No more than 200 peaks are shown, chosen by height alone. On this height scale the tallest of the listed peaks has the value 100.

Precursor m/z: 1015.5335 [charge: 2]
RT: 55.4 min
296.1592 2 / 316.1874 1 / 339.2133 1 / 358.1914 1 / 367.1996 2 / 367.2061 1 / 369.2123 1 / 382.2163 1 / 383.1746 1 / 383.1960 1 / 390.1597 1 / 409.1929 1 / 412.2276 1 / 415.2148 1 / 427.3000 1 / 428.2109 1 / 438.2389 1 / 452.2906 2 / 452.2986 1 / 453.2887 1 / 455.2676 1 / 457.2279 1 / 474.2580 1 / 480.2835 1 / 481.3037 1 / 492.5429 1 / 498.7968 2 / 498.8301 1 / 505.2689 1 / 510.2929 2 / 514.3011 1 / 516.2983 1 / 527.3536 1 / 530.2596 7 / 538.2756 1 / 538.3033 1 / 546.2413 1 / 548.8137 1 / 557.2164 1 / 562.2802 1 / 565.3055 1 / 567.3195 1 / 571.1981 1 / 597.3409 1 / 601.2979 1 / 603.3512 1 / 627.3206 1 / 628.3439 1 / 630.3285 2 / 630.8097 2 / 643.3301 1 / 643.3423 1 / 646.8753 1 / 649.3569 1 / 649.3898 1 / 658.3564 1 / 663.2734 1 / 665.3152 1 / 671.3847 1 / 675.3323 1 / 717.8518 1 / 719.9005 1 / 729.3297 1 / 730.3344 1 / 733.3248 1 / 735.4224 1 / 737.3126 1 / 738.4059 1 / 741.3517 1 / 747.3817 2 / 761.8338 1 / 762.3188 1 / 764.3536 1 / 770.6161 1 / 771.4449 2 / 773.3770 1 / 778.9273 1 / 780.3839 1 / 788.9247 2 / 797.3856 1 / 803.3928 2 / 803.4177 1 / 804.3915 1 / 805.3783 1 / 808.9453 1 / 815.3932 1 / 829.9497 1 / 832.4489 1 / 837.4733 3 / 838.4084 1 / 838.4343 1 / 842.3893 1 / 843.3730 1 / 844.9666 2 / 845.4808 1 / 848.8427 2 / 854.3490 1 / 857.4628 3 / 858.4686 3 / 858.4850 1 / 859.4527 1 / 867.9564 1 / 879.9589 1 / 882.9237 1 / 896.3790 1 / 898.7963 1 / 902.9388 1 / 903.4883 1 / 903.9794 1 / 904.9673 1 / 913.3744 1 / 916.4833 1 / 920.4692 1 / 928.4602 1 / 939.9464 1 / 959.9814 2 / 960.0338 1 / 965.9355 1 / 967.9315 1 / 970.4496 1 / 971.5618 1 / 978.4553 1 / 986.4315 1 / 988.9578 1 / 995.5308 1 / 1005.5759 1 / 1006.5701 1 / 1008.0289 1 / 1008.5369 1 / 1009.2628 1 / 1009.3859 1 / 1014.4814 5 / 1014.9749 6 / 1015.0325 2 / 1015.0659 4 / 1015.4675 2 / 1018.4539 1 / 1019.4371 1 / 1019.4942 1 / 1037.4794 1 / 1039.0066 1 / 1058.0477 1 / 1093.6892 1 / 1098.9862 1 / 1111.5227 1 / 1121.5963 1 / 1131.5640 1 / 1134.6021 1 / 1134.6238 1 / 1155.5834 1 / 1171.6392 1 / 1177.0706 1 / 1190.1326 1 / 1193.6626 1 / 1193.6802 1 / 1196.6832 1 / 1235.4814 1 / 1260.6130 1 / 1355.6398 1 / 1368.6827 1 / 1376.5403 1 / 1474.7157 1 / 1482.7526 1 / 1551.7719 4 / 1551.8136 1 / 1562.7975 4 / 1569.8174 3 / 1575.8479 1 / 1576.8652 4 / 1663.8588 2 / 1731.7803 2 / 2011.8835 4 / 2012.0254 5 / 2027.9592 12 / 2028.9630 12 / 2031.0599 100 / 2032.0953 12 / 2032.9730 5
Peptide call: (pyro)-QIAAISVDDYISKIPEER
Estimated confidence: 0.90
Molecular formula: C90H144N22O31 | Intensity explained: 8% | Backbone bonds with an ion: 12 of 17 | Measured neutral mass: 2029.052 Da
Peak labels: y4 530.2596; y14 1663.8588; b3 296.1592; y6 771.4449; a5 452.2906; b4 367.1996; y14^2 832.4489; y5 643.3423; b17^2 928.4602; b6 567.3195; y7 858.4850; y16^2 903.4883; y8 971.5618; y9 1134.6238; b7-NH3 649.3569; b5 480.2835; b11-NH3 1155.5834; y15^2 867.9564; y15-NH3^2 859.4527

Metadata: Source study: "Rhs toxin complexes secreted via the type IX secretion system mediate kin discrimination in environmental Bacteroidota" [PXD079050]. The biological source of the sample is Chryseobacterium nematophagum. Experimental condition: material: culture supernatant (secreted proteins); time: overnight culture; extract: TCA precipitation. The proteins underwent trypsin digestion. Mass spectrometer used: timsTOF HT.